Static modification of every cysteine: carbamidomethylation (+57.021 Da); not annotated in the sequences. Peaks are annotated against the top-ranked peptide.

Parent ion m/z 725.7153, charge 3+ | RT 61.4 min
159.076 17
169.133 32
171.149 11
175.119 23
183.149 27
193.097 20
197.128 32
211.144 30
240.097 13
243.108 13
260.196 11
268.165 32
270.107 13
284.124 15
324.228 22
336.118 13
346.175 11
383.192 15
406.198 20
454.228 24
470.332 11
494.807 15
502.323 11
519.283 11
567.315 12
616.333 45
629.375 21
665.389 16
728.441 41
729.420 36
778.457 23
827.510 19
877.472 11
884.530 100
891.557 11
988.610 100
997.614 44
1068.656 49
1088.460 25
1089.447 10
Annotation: 260.196 -> y2 +LK; 502.323 -> y4 +EI; 665.389 -> y5 +Y; 891.557 -> y7 +LL; 988.610 -> y8 +P; 494.807 -> y8 2+; 159.076 -> b2 +AS; 1088.460 -> b10; 270.107 -> b3-H2O; 324.228 -> internal PLL; 406.198 -> internal LYE; 519.283 -> internal LLYE; 616.333 -> internal PLLYE; 729.420 -> internal PLLYEI
Peptide: ASEQSNDKNNVPLLYEILK
Conf.: strong
Theoretical neutral mass: 2174.1219 Da
Bond coverage: 7 of 18
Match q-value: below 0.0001
Taxon: Phaeodactylum tricornutum
Precursor neutral mass: 2174.124 Da

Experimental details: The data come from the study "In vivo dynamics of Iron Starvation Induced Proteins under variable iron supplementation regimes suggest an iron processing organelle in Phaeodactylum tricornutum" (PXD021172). Sample origin: Phaeodactylum tricornutum. Recorded for this sample: material: cells. Enzyme: trypsin. The mass spectrometer used for acquisition was Q Exactive Plus.